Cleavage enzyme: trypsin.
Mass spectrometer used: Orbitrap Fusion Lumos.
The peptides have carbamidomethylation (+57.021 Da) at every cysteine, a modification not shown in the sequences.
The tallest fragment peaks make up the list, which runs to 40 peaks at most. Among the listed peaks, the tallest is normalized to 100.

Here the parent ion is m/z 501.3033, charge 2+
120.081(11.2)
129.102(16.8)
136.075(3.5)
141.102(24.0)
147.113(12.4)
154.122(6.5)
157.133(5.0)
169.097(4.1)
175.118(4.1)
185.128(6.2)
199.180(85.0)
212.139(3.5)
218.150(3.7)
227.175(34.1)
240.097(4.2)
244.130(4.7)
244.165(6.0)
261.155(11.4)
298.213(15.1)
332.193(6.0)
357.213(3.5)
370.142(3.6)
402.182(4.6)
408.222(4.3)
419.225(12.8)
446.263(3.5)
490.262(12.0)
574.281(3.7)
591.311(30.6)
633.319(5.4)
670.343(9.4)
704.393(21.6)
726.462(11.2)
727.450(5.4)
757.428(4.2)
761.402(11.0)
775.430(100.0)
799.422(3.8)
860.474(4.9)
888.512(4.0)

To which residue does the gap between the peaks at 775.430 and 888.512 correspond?
Gap: 113.082 | Match: leucine or isoleucine (L/I) | Residue mass: 113.084

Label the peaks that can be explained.
y1 +K 147.113, y2 +N 261.155, y3 +A 332.193, y4 +S 419.225, y5 +A 490.262, y6 +T 591.311, y7 +L 704.393, y8 +A 775.430, y9 +I 888.512, b2 +LI 227.175, b3 +A 298.213, y1-H2O 129.102, y2-NH3 244.130, y6-NH3 574.281, a2 199.180, internal IA-CO 157.133, internal IA 185.128, internal ALTA 357.213

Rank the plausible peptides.
LIALTASANK [very strong]